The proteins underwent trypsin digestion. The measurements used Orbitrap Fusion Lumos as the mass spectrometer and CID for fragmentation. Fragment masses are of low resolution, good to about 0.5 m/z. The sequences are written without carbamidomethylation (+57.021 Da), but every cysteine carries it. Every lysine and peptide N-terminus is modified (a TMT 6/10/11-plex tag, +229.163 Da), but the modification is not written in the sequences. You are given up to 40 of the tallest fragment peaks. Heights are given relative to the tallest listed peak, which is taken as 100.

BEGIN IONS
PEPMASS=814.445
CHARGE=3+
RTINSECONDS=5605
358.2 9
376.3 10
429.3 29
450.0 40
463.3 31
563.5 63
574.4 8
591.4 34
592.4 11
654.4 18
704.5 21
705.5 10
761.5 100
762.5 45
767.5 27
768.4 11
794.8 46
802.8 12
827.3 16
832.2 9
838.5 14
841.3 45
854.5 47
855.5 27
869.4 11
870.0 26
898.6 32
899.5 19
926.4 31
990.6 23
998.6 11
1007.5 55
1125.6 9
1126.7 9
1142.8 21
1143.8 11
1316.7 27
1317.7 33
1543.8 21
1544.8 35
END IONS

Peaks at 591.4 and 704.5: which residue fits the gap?
The difference is 113.1, which corresponds to leucine or isoleucine (L/I), residue mass 113.1.

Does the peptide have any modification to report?
No modifications to list.

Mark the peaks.
376.3: y1; 463.3: y2; 591.4: y3; 704.5: y4; 761.5: y5; 898.6: y6; 450.0: y6^2; 1125.6: y9; 563.5: y9^2; 794.8: y13^2; 1007.5: y18^2; 358.2: b2; 429.3: b3; 654.4: b6; 767.5: b7; 854.5: b8; 1316.7: b12; 1543.8: b15; 841.3: b16^2; 869.4: b17^2; 926.4: b18^2; 574.4: y3-NH3; 832.2: b16-H2O^2; 592.4: y3+i; 705.5: y4+i; 762.5: y5+i; 768.4: b7+i; 855.5: b8+i; 899.5: y6+i

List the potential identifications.
  AGAPGALSPSYDGGLHGLQSK [0.99]